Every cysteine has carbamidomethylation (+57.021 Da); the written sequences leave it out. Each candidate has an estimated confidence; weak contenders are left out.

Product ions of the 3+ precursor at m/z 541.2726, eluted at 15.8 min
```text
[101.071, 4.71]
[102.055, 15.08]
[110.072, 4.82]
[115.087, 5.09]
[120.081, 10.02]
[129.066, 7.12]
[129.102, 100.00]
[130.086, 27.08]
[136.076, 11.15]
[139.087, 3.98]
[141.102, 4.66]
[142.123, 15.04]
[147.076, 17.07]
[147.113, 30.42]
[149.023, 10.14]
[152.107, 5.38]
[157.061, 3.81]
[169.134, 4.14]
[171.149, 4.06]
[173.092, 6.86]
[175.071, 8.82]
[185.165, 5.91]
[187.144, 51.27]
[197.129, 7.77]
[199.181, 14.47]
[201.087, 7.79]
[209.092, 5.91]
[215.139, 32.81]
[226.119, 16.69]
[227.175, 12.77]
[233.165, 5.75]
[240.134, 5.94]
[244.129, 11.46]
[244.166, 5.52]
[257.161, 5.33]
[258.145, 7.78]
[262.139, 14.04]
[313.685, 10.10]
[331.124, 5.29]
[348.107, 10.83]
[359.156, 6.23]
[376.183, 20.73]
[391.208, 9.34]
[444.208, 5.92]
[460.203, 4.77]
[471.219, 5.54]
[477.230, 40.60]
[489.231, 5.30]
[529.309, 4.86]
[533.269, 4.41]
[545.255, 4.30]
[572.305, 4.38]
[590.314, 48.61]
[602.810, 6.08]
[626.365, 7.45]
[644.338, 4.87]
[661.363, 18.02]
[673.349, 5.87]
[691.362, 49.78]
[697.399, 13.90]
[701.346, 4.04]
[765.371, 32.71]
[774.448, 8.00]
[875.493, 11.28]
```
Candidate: SSDKAEETLTREQK
Certainty: very high
Also possible: none close
PTMs: none | Monoisotopic mass: 1620.7955 Da | Mass error: +0.3 ppm | Intensity explained: 33% | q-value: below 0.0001 | Source protein: ATP-dependent RNA helicase DDX50 (Ddx50, Q99MJ9) | Position in protein: 119-132 | Taxon: Mus musculus | Residues whose order the peaks leave open: D3-K4, T10-Q13
Fragment matches: 101.071 imm Q | 102.055 imm E | 129.102 y(1)-H2O | 130.086 y(1)-NH3 | 147.076 a(2) | 147.113 y(1) | 157.061 b(2)-H2O | 175.071 b(2) | 201.087 b(4)-NH3++ | 257.161 y(2)-H2O | 258.145 y(2)-NH3 | 471.219 b(5)-H2O | 489.231 b(5) | 602.810 y(10)++ | 644.338 y(5)-NH3 | 661.363 y(5) | 774.448 y(6) | 875.493 y(7)

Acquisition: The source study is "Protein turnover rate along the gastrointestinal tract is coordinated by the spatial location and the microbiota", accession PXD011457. The sample analysed here came from Mus musculus. Experimental condition: fraction: SAX fraction pH 11. Proteolysis was carried out with trypsin. Fragmentation used: HCD.